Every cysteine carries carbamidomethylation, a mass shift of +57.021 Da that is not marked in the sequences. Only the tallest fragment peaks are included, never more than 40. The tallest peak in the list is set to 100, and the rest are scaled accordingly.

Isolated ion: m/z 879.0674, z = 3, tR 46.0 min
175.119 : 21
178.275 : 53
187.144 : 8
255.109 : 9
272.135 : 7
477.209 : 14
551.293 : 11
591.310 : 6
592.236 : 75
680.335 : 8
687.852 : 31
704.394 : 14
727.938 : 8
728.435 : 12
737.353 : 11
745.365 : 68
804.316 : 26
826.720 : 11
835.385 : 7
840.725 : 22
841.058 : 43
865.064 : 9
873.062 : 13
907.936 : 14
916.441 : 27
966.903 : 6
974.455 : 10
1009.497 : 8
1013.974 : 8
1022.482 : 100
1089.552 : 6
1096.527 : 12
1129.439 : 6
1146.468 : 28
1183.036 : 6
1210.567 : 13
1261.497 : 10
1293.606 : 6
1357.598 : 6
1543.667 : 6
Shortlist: unknown

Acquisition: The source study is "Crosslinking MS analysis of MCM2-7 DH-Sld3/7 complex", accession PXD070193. Sample species: Saccharomyces cerevisiae. Conditions of this sample: run type: fraction series; material: purified MCM2-7 double hexamer-Sld3/Sld7 protein complex; treatment: BS3 crosslinking; dose: 5 mM BS3; extract: tryptic peptides, size exclusion enriched crosslinked peptides; fraction: SEC fraction 9. Proteins were subjected to digestion with trypsin. The mass spectrometer used for acquisition was Orbitrap Fusion Lumos.